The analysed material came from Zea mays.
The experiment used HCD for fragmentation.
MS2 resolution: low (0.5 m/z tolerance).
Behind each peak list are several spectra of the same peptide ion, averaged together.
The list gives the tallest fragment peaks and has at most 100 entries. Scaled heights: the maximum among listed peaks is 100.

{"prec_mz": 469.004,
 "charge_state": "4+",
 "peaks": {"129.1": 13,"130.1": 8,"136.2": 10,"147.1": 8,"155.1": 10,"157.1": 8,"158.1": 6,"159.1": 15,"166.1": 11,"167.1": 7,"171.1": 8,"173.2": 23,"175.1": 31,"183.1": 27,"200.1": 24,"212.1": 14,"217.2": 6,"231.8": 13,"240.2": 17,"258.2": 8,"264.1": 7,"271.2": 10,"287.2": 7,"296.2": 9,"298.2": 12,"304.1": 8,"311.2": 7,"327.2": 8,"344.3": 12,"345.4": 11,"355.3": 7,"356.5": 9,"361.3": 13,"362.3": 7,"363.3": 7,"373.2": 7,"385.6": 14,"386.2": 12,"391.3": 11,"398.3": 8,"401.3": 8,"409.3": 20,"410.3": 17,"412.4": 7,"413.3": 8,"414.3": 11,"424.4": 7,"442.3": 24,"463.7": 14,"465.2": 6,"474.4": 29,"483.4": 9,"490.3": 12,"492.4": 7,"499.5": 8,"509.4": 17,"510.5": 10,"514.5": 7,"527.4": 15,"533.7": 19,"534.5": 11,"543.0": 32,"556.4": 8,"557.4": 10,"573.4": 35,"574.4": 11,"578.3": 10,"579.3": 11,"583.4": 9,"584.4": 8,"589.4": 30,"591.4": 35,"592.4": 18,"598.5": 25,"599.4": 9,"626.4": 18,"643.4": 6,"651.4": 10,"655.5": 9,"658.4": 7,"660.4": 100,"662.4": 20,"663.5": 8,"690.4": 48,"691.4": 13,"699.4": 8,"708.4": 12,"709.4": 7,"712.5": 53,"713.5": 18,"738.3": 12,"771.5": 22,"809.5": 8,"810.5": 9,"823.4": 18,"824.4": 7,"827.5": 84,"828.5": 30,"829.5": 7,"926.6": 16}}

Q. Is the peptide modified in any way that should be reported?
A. Yes, the peptide has oxidation on M2.

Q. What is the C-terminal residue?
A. K, lysine.

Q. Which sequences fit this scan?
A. RM[+15.9949]SVTVVGTVDGGRPPTK (almost certain)

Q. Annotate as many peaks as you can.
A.
b(2)-NH3	287.2
b(5)++	296.2
b(2)	304.1
y(3)-H2O	327.2
a(3)	363.3
b(3)-H2O	373.2
b(3)	391.3
y(4)	442.3
b(9)++	474.4
b(4)	490.3
y(10)++	514.5
y(11)++	543.0
b(5)-H2O or y(17)+++	573.4
b(5)	591.4
y(5)	598.5
y(5) 13C	599.4
y(6)	655.5
a(6)	662.4
b(6)	690.4
b(6) 13C	691.4
y(7)	712.5
y(7) 13C	713.5
b(7)-H2O	771.5
y(8)-H2O	809.5
y(8)-NH3	810.5
y(8)	827.5
y(8) 13C	828.5
y(9)	926.6

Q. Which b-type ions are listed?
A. b2, b3, b4, b5, b6 and b9.

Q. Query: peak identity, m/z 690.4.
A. The m/z 690.4 peak is b(6), meaning the first 6 residues (RMSVTV), charge 1+.

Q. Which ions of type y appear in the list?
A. y4, y5, y6, y7, y8, y9, y10 and y11.